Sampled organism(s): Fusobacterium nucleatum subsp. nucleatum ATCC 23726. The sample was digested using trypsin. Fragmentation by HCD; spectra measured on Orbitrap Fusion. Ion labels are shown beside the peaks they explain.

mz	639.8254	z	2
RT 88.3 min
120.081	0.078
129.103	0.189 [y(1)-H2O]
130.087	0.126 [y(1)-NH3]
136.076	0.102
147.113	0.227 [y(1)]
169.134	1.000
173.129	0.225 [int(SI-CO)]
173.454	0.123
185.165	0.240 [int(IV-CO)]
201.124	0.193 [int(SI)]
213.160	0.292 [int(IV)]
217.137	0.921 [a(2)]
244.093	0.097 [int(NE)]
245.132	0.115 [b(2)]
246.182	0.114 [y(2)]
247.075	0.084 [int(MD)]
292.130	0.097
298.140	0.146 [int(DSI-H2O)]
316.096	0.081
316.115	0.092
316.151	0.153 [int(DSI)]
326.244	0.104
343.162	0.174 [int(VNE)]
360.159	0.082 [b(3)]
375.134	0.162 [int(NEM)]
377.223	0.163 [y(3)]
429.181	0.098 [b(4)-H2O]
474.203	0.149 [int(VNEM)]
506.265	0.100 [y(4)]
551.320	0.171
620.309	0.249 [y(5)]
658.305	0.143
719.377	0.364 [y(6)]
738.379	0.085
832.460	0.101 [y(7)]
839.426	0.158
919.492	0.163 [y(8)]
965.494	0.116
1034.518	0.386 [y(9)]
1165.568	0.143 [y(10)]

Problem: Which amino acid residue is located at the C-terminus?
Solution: That is lysine (K).

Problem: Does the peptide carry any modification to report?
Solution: No reportable modification.

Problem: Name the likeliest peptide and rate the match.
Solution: IMDSIVNEMVK
Match probability: 99%
Alternatives: none

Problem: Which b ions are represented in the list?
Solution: b2 and b3.

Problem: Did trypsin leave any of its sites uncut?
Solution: Missed cleavages: none.

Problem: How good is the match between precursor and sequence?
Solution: With a calculated m/z of 639.8252, the error comes to +0.2 ppm.